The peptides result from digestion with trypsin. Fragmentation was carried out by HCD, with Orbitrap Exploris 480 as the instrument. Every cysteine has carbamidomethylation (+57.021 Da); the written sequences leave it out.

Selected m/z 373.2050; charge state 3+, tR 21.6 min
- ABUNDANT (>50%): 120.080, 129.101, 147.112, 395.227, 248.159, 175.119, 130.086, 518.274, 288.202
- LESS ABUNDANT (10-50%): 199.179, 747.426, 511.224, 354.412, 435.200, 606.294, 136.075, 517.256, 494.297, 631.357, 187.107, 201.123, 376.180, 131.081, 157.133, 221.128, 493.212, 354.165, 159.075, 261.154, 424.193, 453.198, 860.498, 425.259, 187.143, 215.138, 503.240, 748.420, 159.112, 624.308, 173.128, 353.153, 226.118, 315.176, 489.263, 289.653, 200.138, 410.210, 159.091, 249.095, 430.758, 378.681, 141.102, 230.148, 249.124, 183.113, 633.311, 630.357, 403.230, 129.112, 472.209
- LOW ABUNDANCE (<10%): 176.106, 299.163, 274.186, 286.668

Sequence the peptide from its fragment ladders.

Precursor m/z 373.2050, charge 3+, neutral mass 1116.593 Da.

y ladder, starting at 19.018 for water plus a proton, read from the C-terminus:
y1 147.112: +128.094 = K
y2 248.159: +101.047 = T
y3 395.227: +147.068 = F
y4 494.297: +99.070 = V
MH+ - last y ion: 623.30 = an open gap

The b series is read from the N-terminus and starts from a proton (1.007):
b? 353.153: +352.146 = an open gap
b? 424.193: +71.040 = A
b? 511.224: +87.031 = S
b? 624.308: +113.084 = L/I

That gives [gap 352.146]ASLVFTK; these steps do not settle the rest. L is written for L/I.

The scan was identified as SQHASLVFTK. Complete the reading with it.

- SQH: calculated 352.150, observed 352.146
Whole peptide: calculated 1116.593 Da, measured 1116.593.

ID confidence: 0.99
Ion assignments: imm(F) (120.080), y1-H2O (129.101), y1 (147.112), y3 (395.227), y2 (248.159), y1-NH3 (130.086), b5 (511.224), b6-H2O (606.294), y4 (494.297), b5-H2O (493.212), b4 (424.193), y7-NH3 (748.420), b6 (624.308), b3 (353.153), y2-H2O (230.148)